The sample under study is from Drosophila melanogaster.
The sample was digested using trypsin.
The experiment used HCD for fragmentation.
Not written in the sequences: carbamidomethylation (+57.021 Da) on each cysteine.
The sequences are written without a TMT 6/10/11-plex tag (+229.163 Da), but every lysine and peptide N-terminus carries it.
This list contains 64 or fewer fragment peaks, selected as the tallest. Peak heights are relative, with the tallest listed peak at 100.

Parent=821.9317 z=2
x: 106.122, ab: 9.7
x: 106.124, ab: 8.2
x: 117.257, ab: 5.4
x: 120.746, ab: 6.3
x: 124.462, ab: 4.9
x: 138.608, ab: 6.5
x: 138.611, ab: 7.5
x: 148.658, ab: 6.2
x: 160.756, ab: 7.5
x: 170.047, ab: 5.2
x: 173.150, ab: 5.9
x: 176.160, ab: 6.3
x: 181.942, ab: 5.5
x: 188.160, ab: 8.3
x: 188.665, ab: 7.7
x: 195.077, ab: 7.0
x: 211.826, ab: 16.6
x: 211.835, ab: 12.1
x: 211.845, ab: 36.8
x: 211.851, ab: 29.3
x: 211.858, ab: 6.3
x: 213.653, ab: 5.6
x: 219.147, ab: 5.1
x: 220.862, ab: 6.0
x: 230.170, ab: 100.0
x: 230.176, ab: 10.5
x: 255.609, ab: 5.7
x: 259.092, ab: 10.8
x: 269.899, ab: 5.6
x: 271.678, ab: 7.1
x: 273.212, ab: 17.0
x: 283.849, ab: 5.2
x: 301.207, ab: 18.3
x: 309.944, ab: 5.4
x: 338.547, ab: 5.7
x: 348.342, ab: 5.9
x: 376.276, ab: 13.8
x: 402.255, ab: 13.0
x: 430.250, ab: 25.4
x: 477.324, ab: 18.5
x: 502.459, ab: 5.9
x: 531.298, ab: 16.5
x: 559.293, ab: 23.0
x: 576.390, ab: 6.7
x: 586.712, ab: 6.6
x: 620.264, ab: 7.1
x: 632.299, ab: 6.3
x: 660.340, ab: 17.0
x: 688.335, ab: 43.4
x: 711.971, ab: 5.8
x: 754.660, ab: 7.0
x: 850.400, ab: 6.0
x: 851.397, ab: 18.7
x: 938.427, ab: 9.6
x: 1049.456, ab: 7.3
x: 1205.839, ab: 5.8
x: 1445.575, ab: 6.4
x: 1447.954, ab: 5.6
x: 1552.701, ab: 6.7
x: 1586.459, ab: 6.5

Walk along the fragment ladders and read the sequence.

The neutral mass is 1641.849 Da for the 2+ precursor at m/z 821.9317.

y series read C-terminus first; origin at water plus a proton (19.018):
y1 376.276: +357.258 = K(+229.16)
y2 477.324: +101.048 = T
y3 576.390: +99.066 = V
MH+ minus the last y ion: 1066.47 = a gap, left open

Series: b; read from: N-terminus; start: a proton (1.007):
b1 301.207: +300.200 = A with the terminal +229.16
b2 430.250: +129.043 = E
b3 559.293: +129.043 = E
b4 688.335: +129.042 = E
b5 851.397: +163.062 = Y
b6 938.427: +87.030 = S

Joining the ladders at b 938.427 and y 576.390: 129.05 = E

The match is the peptide AEEEYSEVTK. Its calculated mass is 1641.850 Da.

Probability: 0.99
Labelled peaks: cleaved tag (230.17), b4 (688.34), b2 (430.25), b3 (559.29), b5 (851.40), y2 (477.32), b1 (301.21), a1 (273.21), a4 (660.34), a3 (531.30), y1 (376.28), a2 (402.26), b6 (938.43), b7-H2O (1049.46), y3 (576.39)